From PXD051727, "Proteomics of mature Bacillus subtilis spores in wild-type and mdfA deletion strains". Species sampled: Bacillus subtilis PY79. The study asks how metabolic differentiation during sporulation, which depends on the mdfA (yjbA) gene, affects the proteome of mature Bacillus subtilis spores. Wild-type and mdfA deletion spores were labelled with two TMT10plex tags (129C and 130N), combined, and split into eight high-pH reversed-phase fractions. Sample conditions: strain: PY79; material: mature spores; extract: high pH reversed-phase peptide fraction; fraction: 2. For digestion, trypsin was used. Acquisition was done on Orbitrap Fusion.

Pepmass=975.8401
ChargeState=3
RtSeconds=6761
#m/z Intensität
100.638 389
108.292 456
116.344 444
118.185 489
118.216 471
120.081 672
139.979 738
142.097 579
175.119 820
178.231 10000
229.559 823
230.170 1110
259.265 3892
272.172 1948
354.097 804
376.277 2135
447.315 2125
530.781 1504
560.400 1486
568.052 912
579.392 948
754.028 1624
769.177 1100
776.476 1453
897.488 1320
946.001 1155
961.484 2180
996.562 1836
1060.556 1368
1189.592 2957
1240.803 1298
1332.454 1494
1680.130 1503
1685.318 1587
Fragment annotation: 376.277 [y1]; 447.315 [y2]; 560.400 [y3]; 776.476 [y5]; 961.484 [b6]; 1060.556 [b7]; 1189.592 [b8]; 897.488 [b6-CH4SO]; 996.562 [b7-CH4SO]; 120.081 [Imm-F]; 230.170 [intact tag]
Best hit: [TMT6plex]-M[Oxidation]LELDNVELEFEEEALSEIAK[TMT6plex] (prob. 0.90)
Modifications: a TMT 6/10/11-plex tag on the N-terminus, oxidation on M1 and a TMT 6/10/11-plex tag on K21 | Cleavages seen: 7 of 20 | Protein: ATP-dependent Clp protease ATP-binding subunit ClpX (clpX, P50866) | Protein positions: 334-354 | Taxon: Bacillus subtilis | Neutral mass: 2924.498 Da